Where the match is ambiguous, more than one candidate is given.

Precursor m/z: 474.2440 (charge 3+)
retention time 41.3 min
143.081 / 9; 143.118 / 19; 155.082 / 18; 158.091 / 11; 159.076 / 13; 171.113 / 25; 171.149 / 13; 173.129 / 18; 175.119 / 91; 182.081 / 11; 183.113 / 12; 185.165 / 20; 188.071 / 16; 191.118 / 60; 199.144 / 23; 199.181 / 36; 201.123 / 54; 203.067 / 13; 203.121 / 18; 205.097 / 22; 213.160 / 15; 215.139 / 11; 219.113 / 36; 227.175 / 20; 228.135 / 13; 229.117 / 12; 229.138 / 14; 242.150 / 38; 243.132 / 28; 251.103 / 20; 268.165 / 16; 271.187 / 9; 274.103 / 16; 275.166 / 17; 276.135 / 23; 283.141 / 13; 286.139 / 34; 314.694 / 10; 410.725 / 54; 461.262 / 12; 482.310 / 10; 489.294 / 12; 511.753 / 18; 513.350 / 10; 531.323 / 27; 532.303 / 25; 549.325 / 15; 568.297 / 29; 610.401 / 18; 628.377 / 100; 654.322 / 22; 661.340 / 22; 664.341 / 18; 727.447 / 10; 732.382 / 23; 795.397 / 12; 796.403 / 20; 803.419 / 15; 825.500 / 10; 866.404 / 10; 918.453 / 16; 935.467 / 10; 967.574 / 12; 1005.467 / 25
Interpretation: LGDLSDAAEAFRR (prob. 99%)
Mods: none
Monoisotopic mass: 1419.7106 Da
Precursor error: -0.3 ppm
Matched intensity: 36%
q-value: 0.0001
Species: Madurella mycetomatis
Identified fragments: {"a2": 143.118, "y1-NH3": 158.091, "b2": 171.113, "y1": 175.119, "SDA internal": 274.103, "y4++": 275.166, "b3": 286.139, "y7++": 410.725, "y3-NH3": 461.262, "y9++": 511.753, "y4-NH3": 532.303, "y4": 549.325, "y10++": 568.297, "y12++": 654.322, "y5-NH3": 661.340, "y6-NH3": 732.382, "y7-NH3": 803.419, "y8-NH3": 918.453, "y8": 935.467, "y9-NH3": 1005.467}

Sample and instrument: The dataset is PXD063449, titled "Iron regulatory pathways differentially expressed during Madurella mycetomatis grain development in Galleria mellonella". Sample from Madurella mycetomatis. Mycelia grown 7 days in iron-deplete medium, ground in liquid nitrogen, SDS lysis, FASP tryptic digest; 250 ng peptides on Dionex RSLCnano with Q Exactive, 2 h 13 min gradient, Top15 DDA; Proteome Discoverer search. Sample details: strain: MM55; material: mycelia; treatment: iron limitation; time: 7 days; medium: iron-deplete yeast nitrogen base with glucose and glutamine, pH 6.5; extract: SDS lysate, FASP tryptic digest. The digest was prepared with trypsin. Precursors were fragmented using HCD; instrument: Q Exactive.